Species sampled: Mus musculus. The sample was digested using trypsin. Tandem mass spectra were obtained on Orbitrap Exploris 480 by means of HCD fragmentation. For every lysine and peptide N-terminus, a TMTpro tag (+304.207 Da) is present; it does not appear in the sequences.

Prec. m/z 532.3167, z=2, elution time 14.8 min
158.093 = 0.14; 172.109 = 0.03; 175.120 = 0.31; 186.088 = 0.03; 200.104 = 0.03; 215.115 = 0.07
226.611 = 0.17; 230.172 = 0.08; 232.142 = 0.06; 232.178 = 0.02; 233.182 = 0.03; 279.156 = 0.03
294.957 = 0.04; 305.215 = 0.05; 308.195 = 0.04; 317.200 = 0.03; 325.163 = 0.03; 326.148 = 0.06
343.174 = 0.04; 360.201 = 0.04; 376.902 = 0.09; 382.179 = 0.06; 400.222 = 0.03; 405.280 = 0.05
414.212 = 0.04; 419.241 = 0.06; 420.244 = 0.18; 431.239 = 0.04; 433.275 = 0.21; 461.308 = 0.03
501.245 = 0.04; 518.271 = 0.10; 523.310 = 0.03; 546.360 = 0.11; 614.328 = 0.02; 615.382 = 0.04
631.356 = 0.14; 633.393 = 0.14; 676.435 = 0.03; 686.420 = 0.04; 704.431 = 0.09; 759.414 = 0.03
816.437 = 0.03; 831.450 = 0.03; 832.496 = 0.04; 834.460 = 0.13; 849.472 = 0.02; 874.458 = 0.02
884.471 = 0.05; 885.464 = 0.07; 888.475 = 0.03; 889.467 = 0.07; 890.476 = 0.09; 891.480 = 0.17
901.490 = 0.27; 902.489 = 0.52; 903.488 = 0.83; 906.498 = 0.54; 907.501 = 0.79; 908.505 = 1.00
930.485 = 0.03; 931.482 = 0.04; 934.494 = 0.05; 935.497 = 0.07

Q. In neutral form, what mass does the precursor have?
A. 1062.619 Da, from (m/z − 1.00728) × 2.

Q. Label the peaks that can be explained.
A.
175.120	y1
232.142	y2
360.201	y3
431.239	y4
518.271	y5
631.356	y6
433.275	b1
546.360	b2
633.393	b3
704.431	b4
832.496	b5
158.093	y1-NH3
215.115	y2-NH3
343.174	y3-NH3
414.212	y4-NH3
501.245	y5-NH3
614.328	y6-NH3
615.382	b3-H2O
686.420	b4-H2O
405.280	a1
676.435	a4
523.310	p-H2O++
400.222	int ISAQ
305.215	tag ion

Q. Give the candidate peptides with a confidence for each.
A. QISAQGR (confidence 99%)

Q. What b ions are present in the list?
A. b1, b2, b3, b4 and b5.

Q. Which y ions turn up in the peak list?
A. y1, y2, y3, y4, y5 and y6.

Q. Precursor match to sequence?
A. The error is +7.7 ppm relative to the theoretical m/z of 532.3126.

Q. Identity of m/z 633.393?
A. The ion b3 accounts for m/z 633.393: the first 3 residues (QIS), charge 1+.